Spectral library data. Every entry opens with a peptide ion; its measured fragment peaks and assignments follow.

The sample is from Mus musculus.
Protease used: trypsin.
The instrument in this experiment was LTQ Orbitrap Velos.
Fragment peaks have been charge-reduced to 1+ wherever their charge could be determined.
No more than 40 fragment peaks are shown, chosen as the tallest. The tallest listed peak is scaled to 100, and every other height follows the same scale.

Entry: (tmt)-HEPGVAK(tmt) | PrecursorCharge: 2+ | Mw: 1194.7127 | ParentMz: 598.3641
mz  Relative  Ion
110.0714  4  immonium H
155.0826  3  int(PG)
157.1330  3
164.0853  2
173.1499  5
175.1568  6
176.1606  7
188.1601  7
229.1672  3
230.1707  74  cleaved tag
254.1483  2  int(PGV)
260.1249  5
267.1063  2
339.2353  20  a1+
357.1774  5
367.2303  45  b1+
376.2764  18  y1+
390.7496  3
391.8854  6
447.3150  16  y2+
468.2780  15  a2+
496.2725  54  b2+
542.3261  3
543.3307  4
544.3352  5
546.3917  3
603.4033  7  y4+
650.3587  2
699.4467  2
700.4573  100  y5+
749.4132  6  b5+
811.4934  8  y6-H2O+
820.4601  2  b6+
829.5032  21  y6+
966.5593  7
1021.5714  2
1038.5969  59
1042.6313  3
1163.2067  2
1195.7274  42  prec+
$$$$
Estimated probability: 0.99